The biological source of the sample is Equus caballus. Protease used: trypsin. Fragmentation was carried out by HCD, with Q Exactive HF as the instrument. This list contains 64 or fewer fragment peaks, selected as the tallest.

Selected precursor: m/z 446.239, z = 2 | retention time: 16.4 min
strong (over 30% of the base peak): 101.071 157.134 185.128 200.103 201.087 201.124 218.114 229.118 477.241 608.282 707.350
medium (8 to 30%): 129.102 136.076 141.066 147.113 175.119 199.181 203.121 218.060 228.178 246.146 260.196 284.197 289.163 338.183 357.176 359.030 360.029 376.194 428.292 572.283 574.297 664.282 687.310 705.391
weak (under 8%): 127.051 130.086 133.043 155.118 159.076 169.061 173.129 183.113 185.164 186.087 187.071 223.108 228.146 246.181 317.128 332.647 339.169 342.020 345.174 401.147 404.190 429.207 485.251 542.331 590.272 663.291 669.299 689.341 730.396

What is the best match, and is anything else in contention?
ALVMTSNR
Assignment confidence: confident

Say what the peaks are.
175.12  y1
289.16  y2
376.19  y3
477.24  y4
608.28  y5
707.35  y6
185.13  b2
284.20  b3
590.27  y5-H2O
689.34  y6-H2O
345.17  y6-H2O(2+)
157.13  a2

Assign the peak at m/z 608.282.
The ion y5 accounts for m/z 608.282: the last 5 residues (MTSNR), charge 1+.

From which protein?
ADAM metallopeptidase domain 21 (LOC111770448, A0A3Q2HFC8), residues 215 to 222.

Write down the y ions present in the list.
y1, y2, y3, y4, y5 and y6.

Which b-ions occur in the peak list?
b2 and b3.